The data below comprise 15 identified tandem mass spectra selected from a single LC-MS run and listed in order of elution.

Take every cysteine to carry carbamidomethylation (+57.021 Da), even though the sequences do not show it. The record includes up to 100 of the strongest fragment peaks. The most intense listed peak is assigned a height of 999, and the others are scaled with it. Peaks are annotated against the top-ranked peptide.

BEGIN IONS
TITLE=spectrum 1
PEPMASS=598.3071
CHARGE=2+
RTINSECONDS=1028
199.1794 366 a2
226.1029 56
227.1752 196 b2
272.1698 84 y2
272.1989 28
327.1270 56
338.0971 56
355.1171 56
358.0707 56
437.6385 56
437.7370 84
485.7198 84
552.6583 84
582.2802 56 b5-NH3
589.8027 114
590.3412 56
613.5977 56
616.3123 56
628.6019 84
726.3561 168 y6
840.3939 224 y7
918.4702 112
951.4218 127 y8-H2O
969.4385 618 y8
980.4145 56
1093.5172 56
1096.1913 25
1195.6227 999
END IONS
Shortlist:
1. LIENEPNNPR (prob. 0.90)

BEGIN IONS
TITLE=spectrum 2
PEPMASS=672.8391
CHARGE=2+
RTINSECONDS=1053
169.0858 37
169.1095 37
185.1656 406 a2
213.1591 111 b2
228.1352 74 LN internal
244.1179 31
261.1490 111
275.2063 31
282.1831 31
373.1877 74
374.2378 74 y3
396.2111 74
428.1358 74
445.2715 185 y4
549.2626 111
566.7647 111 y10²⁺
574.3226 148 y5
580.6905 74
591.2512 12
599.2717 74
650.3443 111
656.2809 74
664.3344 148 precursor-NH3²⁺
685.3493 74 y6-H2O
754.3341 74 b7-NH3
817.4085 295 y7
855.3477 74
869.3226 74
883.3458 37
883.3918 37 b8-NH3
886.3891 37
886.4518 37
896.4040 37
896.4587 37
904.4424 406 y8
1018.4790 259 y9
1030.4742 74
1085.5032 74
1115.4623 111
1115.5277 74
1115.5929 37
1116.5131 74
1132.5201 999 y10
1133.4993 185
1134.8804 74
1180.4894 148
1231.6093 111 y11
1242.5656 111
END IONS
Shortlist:
1. LVNNSNEEALNK (prob. 0.99)

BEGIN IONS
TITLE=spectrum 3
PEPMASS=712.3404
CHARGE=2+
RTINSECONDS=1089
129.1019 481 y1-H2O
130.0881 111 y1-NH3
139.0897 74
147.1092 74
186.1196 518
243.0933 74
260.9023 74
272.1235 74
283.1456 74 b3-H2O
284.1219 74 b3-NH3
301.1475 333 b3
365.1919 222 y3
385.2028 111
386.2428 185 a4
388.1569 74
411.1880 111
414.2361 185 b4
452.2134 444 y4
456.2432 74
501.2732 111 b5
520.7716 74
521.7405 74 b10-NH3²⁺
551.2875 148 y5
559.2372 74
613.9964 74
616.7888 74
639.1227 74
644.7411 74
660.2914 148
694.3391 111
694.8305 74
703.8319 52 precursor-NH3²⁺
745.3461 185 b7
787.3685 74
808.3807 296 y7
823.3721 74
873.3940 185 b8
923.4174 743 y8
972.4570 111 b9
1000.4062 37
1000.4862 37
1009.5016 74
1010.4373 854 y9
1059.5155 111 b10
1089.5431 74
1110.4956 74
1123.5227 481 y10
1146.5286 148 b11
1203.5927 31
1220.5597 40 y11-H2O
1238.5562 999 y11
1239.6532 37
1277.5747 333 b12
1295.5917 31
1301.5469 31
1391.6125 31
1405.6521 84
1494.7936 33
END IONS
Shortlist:
1. GKDLSDEQVSSMK (prob. 0.99)

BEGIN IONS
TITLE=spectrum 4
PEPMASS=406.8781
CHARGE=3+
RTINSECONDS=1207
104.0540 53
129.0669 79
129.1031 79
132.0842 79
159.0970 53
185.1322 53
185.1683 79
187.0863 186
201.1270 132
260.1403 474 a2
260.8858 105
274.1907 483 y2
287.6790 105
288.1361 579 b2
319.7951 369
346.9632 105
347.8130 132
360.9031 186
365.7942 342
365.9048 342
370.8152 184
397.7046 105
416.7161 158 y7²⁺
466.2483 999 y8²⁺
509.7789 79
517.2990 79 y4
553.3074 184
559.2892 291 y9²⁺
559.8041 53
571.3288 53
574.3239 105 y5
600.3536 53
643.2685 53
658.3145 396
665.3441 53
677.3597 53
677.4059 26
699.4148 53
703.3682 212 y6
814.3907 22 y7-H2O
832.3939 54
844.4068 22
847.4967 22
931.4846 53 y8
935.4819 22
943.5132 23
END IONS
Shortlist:
1. TWVEEGKDVR (prob. 0.90)

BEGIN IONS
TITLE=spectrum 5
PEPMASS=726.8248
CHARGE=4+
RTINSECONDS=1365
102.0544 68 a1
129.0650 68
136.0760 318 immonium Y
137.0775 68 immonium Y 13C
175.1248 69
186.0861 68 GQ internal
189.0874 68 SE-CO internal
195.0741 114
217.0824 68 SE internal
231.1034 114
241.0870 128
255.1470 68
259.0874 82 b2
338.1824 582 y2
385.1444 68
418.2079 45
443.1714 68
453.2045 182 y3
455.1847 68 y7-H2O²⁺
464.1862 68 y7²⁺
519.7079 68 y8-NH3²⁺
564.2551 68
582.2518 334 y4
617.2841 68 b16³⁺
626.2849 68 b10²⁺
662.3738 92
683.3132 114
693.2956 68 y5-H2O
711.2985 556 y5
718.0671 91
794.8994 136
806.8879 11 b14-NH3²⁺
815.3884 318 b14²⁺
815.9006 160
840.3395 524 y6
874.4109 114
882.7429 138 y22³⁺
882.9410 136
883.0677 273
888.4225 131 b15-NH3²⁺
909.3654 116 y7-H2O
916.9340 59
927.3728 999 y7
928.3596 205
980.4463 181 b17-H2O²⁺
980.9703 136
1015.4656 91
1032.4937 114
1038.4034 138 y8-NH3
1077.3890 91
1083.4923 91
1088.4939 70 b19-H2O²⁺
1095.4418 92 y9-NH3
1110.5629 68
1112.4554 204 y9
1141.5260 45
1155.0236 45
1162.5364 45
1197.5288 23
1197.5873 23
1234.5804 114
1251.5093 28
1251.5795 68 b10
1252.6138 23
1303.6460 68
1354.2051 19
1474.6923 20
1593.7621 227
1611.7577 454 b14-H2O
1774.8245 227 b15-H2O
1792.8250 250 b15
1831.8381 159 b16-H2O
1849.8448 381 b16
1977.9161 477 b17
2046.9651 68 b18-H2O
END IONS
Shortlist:
1. EEYGRPAYERPPPSYGQSEEEDYR (prob. 0.90)

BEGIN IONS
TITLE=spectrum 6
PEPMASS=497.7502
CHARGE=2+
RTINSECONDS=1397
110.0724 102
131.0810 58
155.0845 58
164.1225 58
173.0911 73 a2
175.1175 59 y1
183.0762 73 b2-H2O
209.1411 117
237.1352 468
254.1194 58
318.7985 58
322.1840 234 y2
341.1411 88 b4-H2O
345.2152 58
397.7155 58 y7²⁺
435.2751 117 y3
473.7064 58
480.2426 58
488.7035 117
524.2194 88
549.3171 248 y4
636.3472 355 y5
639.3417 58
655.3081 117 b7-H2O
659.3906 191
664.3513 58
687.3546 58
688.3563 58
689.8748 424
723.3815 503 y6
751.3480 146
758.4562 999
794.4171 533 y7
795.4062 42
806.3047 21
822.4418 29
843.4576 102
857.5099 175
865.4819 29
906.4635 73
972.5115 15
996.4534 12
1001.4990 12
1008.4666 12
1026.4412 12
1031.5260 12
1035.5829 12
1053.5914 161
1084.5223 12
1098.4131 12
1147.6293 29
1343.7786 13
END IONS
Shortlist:
1. EAASSNIFR (prob. 0.99)

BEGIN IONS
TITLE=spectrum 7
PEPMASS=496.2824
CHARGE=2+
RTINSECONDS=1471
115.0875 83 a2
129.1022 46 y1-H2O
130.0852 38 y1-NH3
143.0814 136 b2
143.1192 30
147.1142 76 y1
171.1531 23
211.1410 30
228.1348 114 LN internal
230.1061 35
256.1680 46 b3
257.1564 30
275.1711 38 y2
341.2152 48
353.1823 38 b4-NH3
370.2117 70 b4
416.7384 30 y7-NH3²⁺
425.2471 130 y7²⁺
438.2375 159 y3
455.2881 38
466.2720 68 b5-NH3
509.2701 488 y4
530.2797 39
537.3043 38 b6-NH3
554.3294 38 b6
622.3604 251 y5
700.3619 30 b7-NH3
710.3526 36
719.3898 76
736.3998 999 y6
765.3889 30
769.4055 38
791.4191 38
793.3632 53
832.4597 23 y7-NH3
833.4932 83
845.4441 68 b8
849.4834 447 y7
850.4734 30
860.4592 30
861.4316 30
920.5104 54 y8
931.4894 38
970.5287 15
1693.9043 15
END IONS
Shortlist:
1. AALNLAYQK (prob. 0.99)

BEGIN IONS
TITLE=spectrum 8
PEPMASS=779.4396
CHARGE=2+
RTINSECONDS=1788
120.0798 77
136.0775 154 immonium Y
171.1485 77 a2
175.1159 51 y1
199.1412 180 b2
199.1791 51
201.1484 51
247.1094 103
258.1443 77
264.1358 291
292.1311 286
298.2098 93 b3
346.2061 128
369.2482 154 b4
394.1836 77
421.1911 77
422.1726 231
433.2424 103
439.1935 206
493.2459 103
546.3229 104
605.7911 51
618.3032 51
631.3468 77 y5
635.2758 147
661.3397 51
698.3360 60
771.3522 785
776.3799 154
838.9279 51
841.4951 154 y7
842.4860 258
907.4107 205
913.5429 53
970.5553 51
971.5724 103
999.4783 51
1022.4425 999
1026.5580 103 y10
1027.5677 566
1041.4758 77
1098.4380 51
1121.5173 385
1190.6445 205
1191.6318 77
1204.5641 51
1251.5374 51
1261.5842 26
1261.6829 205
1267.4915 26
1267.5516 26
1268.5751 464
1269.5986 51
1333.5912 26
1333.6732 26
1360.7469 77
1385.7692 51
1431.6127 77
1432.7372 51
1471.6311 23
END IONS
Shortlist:
1. VVVAYGGAPISQQLR (prob. 0.90)

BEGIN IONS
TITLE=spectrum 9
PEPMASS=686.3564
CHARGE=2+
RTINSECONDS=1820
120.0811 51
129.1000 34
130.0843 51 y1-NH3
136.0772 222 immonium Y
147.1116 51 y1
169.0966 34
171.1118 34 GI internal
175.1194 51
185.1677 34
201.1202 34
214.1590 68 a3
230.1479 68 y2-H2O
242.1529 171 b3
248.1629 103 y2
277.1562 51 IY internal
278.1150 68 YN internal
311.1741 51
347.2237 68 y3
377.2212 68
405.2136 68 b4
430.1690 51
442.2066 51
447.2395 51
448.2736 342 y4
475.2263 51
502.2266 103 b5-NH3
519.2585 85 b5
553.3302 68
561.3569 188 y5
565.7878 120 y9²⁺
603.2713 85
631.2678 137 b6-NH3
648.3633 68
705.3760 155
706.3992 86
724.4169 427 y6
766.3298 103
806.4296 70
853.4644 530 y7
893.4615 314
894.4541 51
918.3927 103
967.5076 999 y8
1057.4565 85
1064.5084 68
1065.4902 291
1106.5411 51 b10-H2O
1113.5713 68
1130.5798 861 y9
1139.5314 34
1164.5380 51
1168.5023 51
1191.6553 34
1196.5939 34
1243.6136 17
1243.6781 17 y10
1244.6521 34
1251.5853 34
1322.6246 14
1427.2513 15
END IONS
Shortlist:
1. AGIYNEYITVTK (prob. 0.90)

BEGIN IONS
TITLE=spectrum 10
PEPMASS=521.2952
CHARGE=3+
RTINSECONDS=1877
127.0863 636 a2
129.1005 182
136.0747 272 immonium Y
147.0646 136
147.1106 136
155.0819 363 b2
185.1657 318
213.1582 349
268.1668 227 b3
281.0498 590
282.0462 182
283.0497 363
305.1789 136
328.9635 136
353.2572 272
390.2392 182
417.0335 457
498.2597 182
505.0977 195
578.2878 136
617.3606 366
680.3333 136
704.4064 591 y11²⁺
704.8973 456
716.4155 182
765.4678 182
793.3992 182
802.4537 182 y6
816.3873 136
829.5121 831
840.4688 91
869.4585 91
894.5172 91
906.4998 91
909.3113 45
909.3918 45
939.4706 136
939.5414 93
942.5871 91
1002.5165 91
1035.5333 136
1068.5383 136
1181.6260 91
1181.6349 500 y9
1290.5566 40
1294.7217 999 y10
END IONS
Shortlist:
1. GPILLEHYHLLEK (prob. 0.99)

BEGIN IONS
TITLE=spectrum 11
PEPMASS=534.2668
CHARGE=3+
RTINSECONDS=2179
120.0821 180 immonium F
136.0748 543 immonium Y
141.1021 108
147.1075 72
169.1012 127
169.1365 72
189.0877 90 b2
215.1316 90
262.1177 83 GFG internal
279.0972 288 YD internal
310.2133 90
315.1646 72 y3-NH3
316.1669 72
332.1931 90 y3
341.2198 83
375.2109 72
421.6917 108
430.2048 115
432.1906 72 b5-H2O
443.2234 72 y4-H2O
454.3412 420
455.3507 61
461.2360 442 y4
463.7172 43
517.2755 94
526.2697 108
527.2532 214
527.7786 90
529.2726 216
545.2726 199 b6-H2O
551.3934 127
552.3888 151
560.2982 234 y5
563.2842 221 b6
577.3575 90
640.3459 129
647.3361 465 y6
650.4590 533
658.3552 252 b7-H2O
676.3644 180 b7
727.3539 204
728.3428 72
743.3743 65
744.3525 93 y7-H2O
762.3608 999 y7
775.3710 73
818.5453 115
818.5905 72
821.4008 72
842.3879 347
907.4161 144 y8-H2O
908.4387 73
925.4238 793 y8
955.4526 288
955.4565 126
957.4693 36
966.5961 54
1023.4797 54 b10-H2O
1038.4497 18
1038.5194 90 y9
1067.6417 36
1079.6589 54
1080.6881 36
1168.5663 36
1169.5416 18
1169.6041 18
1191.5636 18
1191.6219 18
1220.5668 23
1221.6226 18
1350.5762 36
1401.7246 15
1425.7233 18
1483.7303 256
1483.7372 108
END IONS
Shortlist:
1. STGFGLIYDSVENAK (prob. 0.99)

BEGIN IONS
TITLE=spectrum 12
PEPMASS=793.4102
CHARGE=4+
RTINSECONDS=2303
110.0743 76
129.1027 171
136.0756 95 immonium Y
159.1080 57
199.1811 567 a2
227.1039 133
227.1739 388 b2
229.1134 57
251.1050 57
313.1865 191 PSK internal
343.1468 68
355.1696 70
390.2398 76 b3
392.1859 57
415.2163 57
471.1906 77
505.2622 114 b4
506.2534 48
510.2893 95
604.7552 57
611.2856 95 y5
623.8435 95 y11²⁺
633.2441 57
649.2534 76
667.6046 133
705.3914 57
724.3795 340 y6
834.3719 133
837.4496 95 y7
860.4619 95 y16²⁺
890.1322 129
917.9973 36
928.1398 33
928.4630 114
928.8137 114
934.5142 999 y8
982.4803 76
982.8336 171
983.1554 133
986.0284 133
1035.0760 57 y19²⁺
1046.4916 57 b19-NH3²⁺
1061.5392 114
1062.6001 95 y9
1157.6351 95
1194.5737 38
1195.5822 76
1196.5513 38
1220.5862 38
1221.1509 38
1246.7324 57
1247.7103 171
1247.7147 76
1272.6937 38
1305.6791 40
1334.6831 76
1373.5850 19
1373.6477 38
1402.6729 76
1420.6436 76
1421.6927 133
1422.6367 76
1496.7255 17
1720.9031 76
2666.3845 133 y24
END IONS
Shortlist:
1. LLYDPEQNEVHIGTLSDPSKPIIFSMAR (prob. 0.90)

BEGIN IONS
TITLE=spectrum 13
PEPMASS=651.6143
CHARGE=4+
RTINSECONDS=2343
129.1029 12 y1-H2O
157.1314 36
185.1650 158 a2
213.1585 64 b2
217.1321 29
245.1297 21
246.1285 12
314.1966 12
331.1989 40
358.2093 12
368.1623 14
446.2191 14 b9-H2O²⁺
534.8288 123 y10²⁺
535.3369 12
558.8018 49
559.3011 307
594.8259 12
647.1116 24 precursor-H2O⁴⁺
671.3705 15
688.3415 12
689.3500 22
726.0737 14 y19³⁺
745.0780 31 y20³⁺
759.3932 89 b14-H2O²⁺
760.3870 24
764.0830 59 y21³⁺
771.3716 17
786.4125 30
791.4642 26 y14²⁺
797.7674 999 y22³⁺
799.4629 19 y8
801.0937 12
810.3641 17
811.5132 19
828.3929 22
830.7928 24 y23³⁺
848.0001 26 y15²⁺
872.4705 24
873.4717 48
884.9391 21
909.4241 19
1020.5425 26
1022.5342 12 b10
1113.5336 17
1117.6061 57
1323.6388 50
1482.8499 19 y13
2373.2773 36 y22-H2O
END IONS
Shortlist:
1. LVTGGTENHLVLWDLRPLGLTGNK (prob. 0.90)

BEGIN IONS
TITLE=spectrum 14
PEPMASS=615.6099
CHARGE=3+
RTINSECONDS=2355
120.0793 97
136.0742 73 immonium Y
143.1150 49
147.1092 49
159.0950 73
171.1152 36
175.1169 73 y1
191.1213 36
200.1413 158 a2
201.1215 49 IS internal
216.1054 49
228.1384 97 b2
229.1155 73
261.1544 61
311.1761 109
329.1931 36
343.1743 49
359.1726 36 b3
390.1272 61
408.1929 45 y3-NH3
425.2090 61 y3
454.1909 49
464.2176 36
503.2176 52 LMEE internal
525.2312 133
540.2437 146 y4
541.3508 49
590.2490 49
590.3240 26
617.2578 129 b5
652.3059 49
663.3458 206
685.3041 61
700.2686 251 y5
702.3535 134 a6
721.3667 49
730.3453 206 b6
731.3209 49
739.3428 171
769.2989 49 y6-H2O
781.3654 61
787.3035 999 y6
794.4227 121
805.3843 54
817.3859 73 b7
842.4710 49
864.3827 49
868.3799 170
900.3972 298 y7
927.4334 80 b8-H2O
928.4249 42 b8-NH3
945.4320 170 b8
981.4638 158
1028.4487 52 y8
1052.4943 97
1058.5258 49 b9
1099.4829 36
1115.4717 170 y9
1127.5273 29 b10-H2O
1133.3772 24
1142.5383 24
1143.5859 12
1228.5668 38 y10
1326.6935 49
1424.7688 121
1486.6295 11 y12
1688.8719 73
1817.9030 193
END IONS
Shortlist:
1. NLMEEISQISCDSYR (prob. 0.99)

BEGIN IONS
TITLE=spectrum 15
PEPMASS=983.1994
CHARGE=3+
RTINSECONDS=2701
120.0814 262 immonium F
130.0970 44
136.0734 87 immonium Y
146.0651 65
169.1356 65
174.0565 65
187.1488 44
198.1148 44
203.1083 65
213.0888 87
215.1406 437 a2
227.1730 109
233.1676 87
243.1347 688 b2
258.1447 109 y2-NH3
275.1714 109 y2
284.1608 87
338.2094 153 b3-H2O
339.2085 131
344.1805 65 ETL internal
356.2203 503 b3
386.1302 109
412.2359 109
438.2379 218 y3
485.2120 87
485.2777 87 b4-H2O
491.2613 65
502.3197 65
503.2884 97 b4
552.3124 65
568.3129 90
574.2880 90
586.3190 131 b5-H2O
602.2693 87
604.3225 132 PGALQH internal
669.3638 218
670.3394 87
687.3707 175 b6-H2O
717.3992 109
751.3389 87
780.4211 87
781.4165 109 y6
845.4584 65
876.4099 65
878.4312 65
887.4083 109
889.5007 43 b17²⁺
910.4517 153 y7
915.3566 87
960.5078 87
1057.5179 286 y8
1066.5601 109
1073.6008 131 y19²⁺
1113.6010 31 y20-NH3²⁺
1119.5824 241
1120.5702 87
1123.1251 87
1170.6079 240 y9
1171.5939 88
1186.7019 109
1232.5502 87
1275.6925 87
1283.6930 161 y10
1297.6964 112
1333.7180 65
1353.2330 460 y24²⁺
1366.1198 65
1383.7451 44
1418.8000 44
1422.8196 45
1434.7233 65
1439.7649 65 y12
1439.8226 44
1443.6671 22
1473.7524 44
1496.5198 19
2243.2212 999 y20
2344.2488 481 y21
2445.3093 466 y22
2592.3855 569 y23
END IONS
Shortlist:
1. ELLFTTPGALQHLSGVILFEETLYQK (prob. 0.99)

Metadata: Source organism: Actinidia chinensis. EVs pelleted by ultracentrifugation (100000 g) from germination medium, lysed in RIPA, S-trap trypsin digestion, RP-HPLC (C18 microflow) on TripleTOF 6600+, data-dependent acquisition (Top 30). Recorded for this sample: material: extracellular vesicles from pollen; treatment: germinated pollen; medium: germination medium (10% sucrose, boric acid, calcium nitrate). Proteins were subjected to digestion with trypsin. The instrument was TripleTOF 6600.